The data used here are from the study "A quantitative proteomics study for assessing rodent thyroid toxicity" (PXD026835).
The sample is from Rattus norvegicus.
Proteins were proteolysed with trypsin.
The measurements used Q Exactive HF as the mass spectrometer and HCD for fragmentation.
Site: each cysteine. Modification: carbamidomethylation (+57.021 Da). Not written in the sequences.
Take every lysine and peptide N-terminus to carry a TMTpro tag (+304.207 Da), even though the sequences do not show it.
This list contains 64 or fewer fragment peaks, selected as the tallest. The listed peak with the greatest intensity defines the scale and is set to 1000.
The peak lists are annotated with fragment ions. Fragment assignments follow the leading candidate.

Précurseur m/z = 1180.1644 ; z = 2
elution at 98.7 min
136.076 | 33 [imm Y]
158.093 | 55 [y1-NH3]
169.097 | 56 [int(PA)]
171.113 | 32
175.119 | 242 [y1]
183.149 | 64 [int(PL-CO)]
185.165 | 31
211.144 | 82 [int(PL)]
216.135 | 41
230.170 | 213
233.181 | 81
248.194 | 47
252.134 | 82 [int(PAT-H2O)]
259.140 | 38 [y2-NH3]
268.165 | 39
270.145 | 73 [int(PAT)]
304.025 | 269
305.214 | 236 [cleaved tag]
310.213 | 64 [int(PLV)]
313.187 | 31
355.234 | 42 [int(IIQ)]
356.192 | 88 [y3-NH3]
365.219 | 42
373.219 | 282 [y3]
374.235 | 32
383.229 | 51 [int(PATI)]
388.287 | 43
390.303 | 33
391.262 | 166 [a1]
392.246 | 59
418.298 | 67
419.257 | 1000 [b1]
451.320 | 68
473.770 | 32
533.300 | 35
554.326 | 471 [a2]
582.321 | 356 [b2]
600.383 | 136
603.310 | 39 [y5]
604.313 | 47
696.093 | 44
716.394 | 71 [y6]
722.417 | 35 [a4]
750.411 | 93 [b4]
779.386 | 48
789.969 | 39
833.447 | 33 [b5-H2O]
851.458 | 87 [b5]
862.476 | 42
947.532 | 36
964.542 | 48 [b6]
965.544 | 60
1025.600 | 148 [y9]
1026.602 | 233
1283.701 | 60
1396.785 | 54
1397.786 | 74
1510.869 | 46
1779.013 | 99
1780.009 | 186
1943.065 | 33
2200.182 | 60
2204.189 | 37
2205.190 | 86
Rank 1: NYPATIIQEPLVLTEPTR
Confidence: 0.99
Lower-ranked matches: none in contention
Modifications: only the fixed ones
Monoisotopic mass: 2358.3120 Da
Precursor mass error: +1.0 ppm
Matched intensity: 61%
Cleavages seen: 10 of 17
Source protein: Dimethylglycine dehydrogenase, mitochondrial (Dmgdh, Q63342)
Location: 830-847